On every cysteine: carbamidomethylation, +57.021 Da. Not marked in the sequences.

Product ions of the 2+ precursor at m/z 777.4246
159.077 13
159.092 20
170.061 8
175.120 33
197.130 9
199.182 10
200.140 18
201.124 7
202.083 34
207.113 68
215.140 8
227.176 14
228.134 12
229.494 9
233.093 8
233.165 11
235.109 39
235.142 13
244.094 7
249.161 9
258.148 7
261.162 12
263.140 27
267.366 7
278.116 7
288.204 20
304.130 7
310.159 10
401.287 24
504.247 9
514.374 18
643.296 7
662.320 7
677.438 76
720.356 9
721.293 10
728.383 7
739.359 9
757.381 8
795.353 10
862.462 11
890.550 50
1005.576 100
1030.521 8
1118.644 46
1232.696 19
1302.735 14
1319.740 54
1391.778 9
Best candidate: YASNLDNVYLLIR, very strong
Theoretical neutral mass: 1552.8249 Da
Bonds covered: 9 of 12
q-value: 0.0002
Observed mass: 1552.835 Da
Stretches of unproven order: Y1-A2, N4-L5, N7-V8
Assignments:
159.077 13 int AS
159.092 20 none
170.061 8 none
175.120 33 y1
197.130 9 none
199.182 10 int LL-CO
200.140 18 int NL-CO
201.124 7 none
202.083 34 int SN
207.113 68 a2
215.140 8 none
227.176 14 int LL
228.134 12 int NL
229.494 9 none
233.093 8 none
233.165 11 none
235.109 39 b2
235.142 13 none
244.094 7 none
249.161 9 none
258.148 7 none
261.162 12 none
263.140 27 int VY
267.366 7 none
278.116 7 none
288.204 20 y2
304.130 7 b3-H2O
310.159 10 none
401.287 24 y3
504.247 9 none
514.374 18 y4
643.296 7 none
662.320 7 none
677.438 76 y5
720.356 9 none
721.293 10 none
728.383 7 none
739.359 9 none
757.381 8 none
795.353 10 none
862.462 11 none
890.550 50 y7
1005.576 100 y8
1030.521 8 none
1118.644 46 none
1232.696 19 y10
1302.735 14 none
1319.740 54 y11
1391.778 9 none

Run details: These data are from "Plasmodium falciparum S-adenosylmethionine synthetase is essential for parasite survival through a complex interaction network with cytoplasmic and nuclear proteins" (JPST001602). Experimental condition: organism: Plasmodium falciparum; strain: NF54; extract: streptavidin pull-down of biotinylated proteins; method: nanoLC-MS/MS Orbitrap Exploris 480 DDA positive mode. Cleaved with trypsin. How were the ions fragmented? By HCD.